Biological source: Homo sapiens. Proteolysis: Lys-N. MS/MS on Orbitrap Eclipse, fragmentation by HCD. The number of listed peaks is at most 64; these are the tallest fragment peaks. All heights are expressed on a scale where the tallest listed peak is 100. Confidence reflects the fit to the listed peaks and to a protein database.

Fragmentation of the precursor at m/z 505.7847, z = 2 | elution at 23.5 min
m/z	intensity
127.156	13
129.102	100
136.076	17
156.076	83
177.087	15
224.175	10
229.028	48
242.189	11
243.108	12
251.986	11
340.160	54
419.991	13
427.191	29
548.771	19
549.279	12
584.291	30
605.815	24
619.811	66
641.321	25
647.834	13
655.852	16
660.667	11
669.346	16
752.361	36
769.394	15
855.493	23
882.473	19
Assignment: KLQTLSPSH
Posterior probability: 99%
Elemental formula: C44H75N13O14
Monoisotopic mass: 1009.5556 Da
Precursor error: -0.8 ppm
Explained intensity: 43%
Cleavages seen: 7 of 8
Protein: Zinc finger C2HC domain-containing protein 1A (ZC2HC1A, Q96GY0)
Fragment annotation: {"156.076": "y1", "224.175": "b2-H2O", "242.189": "b2", "243.108": "y2", "340.160": "y3", "427.191": "y4", "641.321": "y6", "752.361": "y7-NH3", "769.394": "y7", "855.493": "b8", "882.473": "y8"}